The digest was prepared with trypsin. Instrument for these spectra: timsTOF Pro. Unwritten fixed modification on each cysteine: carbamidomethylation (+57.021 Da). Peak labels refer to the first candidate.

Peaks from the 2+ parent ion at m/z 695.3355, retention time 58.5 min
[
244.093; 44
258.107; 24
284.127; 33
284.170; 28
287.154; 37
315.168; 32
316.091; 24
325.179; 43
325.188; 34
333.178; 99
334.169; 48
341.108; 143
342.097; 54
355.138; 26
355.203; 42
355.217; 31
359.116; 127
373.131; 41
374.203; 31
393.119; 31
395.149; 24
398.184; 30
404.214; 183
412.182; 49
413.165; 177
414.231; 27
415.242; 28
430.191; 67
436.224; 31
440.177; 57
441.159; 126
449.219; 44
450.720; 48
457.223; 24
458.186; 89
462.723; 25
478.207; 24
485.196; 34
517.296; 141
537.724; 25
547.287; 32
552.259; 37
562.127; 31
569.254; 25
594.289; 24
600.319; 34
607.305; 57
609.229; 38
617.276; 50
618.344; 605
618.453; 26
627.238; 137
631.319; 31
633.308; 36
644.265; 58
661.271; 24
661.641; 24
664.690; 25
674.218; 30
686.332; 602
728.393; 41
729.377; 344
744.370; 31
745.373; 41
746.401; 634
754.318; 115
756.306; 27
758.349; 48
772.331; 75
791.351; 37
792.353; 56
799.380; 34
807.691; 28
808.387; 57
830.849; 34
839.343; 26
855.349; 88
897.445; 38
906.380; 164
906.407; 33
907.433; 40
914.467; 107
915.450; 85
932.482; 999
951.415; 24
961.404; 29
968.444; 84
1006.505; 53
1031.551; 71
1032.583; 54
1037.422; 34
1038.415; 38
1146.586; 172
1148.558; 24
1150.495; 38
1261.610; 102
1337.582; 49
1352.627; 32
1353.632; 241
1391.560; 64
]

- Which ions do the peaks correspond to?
  * 333.178 = y3
* 404.214 = y4
* 517.296 = y5
* 618.344 = y6
* 746.401 = y7
* 932.482 = y8
* 1031.551 = y9
* 1146.586 = y10
* 1261.610 = y11
* 244.093 = b2
* 359.116 = b3
* 458.186 = b4
* 644.265 = b5
* 772.331 = b6
* 315.168 = y3-H2O
* 728.393 = y7-H2O
* 729.377 = y7-NH3
* 914.467 = y8-H2O
* 915.450 = y8-NH3
* 341.108 = b3-H2O
* 342.097 = b3-NH3
* 440.177 = b4-H2O
* 441.159 = b4-NH3
* 627.238 = b5-NH3
* 754.318 = b6-H2O
* 855.349 = b7-H2O
* 968.444 = b8-H2O
* 430.191 = a4
* 686.332 = precursor-H2O++
* 258.107 = int(AGE)
* 414.231 = int(QTLA)

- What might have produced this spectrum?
  QDDVWQTLAGEK, high, 99%
Probable co-eluting peptide: NEEVVYSCVVYHESMIK (3+), giving y6 744.370, y7 907.433, y8 1006.505, y11 1352.627